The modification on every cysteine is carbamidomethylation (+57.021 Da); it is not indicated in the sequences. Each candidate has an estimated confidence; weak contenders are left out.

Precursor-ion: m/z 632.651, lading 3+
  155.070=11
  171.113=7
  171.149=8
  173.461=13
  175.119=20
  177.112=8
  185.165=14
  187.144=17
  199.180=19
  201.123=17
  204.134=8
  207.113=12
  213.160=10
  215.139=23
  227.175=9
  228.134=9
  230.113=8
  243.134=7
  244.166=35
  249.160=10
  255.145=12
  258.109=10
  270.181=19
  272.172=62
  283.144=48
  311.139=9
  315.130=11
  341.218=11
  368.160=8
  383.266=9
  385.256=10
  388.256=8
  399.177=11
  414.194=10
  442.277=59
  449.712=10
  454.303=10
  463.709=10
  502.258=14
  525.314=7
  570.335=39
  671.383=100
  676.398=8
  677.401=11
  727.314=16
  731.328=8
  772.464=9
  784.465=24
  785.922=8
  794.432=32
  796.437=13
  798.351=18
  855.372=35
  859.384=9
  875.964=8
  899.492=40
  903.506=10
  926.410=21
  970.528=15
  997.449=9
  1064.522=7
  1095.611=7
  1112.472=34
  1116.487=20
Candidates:
1. NFHN[Deamidated]GGVAGAADITQGLPR | fairly high, 90%
Chemical formula: C81H126N26O27
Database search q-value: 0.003
Order not fixed by the main ion series: N1-H3, N4-V7
Annotated peaks:
  155.070=11 ?
  171.113=7 int VA
  171.149=8 ?
  173.461=13 ?
  175.119=20 y1
  177.112=8 ?
  185.165=14 ?
  187.144=17 int IT-CO
  199.180=19 ?
  201.123=17 ?
  204.134=8 ?
  207.113=12 ?
  213.160=10 ?
  215.139=23 int IT
  227.175=9 ?
  228.134=9 int GVA
  230.113=8 int TQ
  243.134=7 ?
  244.166=35 ?
  249.160=10 ?
  255.145=12 y2-NH3
  258.109=10 int AAD
  270.181=19 ?
  272.172=62 y2
  283.144=48 ?
  311.139=9 ?
  315.130=11 int GAAD
  341.218=11 ?
  368.160=8 ?
  383.266=9 ?
  385.256=10 y3
  388.256=8 ?
  399.177=11 b3
  414.194=10 ?
  442.277=59 y4
  449.712=10 ?
  454.303=10 ?
  463.709=10 b10²⁺
  502.258=14 ?
  525.314=7 ?
  570.335=39 y5
  671.383=100 y6
  676.398=8 ?
  677.401=11 ?
  727.314=16 b7
  731.328=8 ?
  772.464=9 ?
  784.465=24 y7
  785.922=8 ?
  794.432=32 ?
  796.437=13 ?
  798.351=18 b8
  855.372=35 b9
  859.384=9 ?
  875.964=8 ?
  899.492=40 y8
  903.506=10 ?
  926.410=21 b10
  970.528=15 y9
  997.449=9 b11
  1064.522=7 ?
  1095.611=7 ?
  1112.472=34 b12
  1116.487=20 ?

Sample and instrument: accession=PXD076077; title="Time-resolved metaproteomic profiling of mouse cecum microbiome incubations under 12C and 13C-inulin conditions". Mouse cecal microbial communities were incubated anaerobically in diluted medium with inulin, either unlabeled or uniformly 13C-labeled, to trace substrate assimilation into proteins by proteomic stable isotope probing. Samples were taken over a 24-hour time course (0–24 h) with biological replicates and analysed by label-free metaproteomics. Protein cleavage by trypsin. These are HCD spectra acquired on Orbitrap Fusion.